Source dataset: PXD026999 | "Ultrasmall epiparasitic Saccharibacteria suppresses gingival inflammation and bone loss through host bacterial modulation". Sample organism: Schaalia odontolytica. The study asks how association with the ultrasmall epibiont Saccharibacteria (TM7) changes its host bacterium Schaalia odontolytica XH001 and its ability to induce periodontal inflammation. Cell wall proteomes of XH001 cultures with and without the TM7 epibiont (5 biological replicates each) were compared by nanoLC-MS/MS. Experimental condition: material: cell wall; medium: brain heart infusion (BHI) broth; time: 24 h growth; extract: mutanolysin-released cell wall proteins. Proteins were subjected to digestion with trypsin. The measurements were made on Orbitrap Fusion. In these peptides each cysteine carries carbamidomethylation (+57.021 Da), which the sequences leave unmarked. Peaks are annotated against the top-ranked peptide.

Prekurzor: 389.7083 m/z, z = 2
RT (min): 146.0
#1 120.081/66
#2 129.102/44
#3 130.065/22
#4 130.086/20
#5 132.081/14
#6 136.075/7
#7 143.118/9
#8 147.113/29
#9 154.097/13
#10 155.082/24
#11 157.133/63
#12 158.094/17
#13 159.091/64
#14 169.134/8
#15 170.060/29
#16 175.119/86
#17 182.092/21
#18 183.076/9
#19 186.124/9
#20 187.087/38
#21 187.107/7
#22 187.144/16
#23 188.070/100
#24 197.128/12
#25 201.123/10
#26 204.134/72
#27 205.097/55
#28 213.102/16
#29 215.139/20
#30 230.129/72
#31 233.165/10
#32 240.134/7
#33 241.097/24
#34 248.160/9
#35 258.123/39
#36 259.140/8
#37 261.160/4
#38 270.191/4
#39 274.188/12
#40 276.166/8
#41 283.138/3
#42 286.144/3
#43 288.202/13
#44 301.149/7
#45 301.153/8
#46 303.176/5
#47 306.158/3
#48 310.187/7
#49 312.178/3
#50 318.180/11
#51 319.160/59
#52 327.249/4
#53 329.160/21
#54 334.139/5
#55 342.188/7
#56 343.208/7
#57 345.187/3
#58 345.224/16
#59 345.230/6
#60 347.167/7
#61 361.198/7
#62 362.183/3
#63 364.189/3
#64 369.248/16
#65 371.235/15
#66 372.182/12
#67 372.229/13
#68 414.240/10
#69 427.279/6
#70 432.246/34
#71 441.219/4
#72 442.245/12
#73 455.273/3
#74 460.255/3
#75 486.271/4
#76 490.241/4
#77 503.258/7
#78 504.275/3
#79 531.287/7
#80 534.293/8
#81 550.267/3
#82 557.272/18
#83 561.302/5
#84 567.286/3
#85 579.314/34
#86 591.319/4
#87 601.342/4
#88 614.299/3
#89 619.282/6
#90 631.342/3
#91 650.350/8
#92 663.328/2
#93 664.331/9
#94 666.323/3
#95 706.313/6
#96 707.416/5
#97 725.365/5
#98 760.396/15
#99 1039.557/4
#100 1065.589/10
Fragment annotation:
  147.113 y1 +K
  204.134 y2 +G
  319.160 y3 +D
  432.246 y4 +L
  579.314 y5 +F
  650.350 y6 +A
  347.167 b3 +QAF
  460.255 b4 +L
  129.102 y1-H2O
  130.086 y1-NH3
  186.124 y2-H2O
  187.107 y2-NH3
  301.149 y3-H2O
  561.302 y5-H2O
  182.092 b2-H2O
  183.076 b2-NH3
  329.160 b3-H2O
  442.245 b4-H2O
  557.272 b5-H2O
  120.081 Imm-F
Assignment: QAFLDGK
ID confidence: confident, 99%
Modifications: none | Precursor neutral mass: 777.402 Da | Order not fixed by the main ion series: none